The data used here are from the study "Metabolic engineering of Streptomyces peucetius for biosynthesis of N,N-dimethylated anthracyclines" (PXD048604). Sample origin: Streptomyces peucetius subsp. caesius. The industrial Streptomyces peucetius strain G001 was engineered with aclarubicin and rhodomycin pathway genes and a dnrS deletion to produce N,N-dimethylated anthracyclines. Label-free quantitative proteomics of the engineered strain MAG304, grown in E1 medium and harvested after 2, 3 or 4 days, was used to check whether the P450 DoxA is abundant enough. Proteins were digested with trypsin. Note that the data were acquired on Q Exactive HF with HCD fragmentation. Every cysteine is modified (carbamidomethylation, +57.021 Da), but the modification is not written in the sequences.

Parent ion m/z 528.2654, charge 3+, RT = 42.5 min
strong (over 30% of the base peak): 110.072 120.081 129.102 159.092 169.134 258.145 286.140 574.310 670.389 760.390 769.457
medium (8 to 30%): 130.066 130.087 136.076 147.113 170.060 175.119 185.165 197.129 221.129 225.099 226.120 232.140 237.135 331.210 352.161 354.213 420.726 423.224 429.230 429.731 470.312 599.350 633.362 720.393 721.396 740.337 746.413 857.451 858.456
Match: ASTFSSNKWGWVGR (confidence 90%)
Molecular formula: C72H103N21O20
Mass error: +3.5 ppm
Cleavages seen: 5 of 13
Measured neutral mass: 1581.774 Da
Residues whose order the peaks leave open: A1-K8, G10-W11
Identified fragments:
120.081 imm. F
159.092 imm. W
175.119 y1
232.140 y2
331.210 y3
574.310 y5
760.390 y6